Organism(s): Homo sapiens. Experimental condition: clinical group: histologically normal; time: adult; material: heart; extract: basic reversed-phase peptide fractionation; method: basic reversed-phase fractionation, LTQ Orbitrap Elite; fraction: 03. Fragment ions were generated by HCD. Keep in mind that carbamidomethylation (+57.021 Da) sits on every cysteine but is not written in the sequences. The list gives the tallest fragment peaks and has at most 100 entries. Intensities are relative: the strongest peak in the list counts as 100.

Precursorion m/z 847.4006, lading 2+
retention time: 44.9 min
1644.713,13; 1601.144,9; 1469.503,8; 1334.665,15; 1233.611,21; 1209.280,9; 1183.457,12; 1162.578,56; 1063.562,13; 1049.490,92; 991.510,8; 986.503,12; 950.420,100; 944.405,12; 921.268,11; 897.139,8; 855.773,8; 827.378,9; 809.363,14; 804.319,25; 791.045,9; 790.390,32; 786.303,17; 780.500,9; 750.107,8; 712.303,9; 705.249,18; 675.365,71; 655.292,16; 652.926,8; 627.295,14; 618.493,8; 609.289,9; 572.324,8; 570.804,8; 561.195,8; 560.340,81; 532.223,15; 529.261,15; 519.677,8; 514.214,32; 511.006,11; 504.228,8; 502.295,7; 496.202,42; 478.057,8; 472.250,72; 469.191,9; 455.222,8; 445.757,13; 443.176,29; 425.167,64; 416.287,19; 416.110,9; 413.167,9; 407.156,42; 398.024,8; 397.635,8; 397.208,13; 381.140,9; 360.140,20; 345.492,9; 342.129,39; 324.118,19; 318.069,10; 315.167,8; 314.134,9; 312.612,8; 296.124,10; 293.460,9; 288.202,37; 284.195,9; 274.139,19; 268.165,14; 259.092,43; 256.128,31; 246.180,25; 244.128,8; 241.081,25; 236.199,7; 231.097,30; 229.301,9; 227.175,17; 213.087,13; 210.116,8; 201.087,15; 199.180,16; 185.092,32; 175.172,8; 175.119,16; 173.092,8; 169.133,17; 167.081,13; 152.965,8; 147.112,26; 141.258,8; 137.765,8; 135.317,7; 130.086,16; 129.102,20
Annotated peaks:
y1 +K: 147.112
y2 +V: 246.180
y4 +GL: 416.287
y6 +GS: 560.340
y7 +N(deam): 675.365
y8 +D: 790.390
y9 +C: 950.420
y10 +V: 1049.490
y11 +L: 1162.578
y12 +A: 1233.611
y13 +T: 1334.665
b2 +EE: 259.092
b3 +T: 360.140
b5 +TA: 532.223
y1-H2O: 129.102
y1-NH3: 130.086
b2-H2O: 241.081
b3-H2O: 342.129
b4-H2O: 443.176
b5-H2O: 514.214
b6-H2O: 627.295
a2: 231.097
a5: 504.228
internal TA: 173.092
internal TTA-H2O: 256.128
internal TTA: 274.139
internal ALV: 284.195
internal GSGL: 315.167
Best candidate: EETTALVCDN(deam)GSGLVK
P(correct): 99%
PTMs: deamidation on N10; Molecular formula: C69H116N18O29S; Theoretical neutral mass: 1692.7876 Da; Matched intensity: 48%; Cleavages seen: 12 of 15; Order not shown by the fragments: G11-S12, G13-L14